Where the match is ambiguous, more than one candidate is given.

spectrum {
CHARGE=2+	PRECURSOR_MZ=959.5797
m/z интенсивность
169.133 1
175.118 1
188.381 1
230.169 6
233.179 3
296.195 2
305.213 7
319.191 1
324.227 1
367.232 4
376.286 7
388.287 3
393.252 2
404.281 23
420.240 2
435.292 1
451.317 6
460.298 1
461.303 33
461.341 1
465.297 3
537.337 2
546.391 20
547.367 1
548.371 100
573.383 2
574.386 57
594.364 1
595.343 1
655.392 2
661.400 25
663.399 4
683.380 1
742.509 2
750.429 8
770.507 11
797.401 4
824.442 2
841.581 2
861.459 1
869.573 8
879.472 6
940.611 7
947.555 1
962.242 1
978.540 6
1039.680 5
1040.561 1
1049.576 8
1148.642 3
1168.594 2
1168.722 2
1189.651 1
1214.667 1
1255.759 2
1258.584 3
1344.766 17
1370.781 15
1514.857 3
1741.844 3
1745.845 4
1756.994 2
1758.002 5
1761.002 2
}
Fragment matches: PVV internal (296.20); intact tag (305.21); GIPV internal (367.23); a1 (376.29); b1 (404.28); y1 (451.32); b2 (461.30); a3 (546.39); y2 (548.37); b3 (574.39); PVVAVE internal (595.34); y3 (663.40); a5 (742.51); y4 (750.43); b5 (770.51); a6 (841.58); y5-H2O (861.46); b6 (869.57); y5 (879.47); b7 (940.61); y6 (978.54); b8 (1039.68); y7 (1049.58); y8 (1148.64); b9 (1168.72); b10 (1255.76); y10 (1344.77); b11 (1370.78); y12 (1514.86)
Top hit: [TMTpro]-VGIPVVAVESDPK[TMTpro] (prob. 99%)
Modified residues: a TMTpro tag on the N-terminus and a TMTpro tag on K13; Elemental formula: C75[13C]14H150N16[15N]4O25; Theoretical neutral mass: 1917.1432 Da; Backbone bonds with an ion: 11 of 12; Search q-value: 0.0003; From protein: Peroxisomal bifunctional enzyme (Ehhadh, Q9DBM2); Residues: 317-329; Organism: Mus musculus; Neutral mass: 1917.145 Da

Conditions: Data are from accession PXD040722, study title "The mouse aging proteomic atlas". The biological source of the sample is Mus musculus. The sample: strain: C57BL/6J; genotype: wild type; mixed in run: ages 6, 15, 24 and 30 months. Protease used: trypsin. Spectra were acquired on Orbitrap Fusion Lumos.